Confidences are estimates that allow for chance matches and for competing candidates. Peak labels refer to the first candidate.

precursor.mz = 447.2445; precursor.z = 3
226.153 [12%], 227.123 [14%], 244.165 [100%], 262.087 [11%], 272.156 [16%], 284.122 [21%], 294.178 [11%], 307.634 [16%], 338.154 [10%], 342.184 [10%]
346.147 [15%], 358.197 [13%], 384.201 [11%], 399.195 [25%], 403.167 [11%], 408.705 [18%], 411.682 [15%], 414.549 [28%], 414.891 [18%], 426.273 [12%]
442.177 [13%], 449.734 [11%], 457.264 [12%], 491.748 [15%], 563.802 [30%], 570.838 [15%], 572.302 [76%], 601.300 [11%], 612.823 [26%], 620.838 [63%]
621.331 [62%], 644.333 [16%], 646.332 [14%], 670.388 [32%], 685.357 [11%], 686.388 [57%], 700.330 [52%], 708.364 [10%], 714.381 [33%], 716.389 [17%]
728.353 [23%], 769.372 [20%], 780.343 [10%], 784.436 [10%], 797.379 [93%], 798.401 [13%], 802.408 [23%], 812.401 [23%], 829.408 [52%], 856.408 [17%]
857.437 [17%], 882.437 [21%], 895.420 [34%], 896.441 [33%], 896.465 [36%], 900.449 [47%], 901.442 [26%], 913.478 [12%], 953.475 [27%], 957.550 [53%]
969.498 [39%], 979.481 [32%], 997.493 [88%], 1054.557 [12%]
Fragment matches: y2-H2O = 226.15 | y2 = 244.17 | internal PAD = 284.12 | b7²⁺ = 384.20 | y4-H2O = 426.27 | y10²⁺ = 572.30 | y11²⁺ = 620.84 | b8 = 896.44 | y8 = 957.55 | y9-H2O = 1054.56
Proposed peptide: VPADLRDEVTPK [98%]
PTMs: none; Elemental formula: C58H98N16O20; Calculated monoisotopic mass: 1338.7143 Da; Precursor error: -2.0 ppm; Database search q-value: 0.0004; Neutral mass: 1338.712 Da; Residues the ladder does not order: A3-D4, L5-D7, V9-T10, P11-K12

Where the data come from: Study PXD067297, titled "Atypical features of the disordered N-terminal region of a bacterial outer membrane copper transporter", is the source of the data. Biological source: Caulobacter vibrioides NA1000. For digestion, trypsin was used. Measured on timsTOF Pro.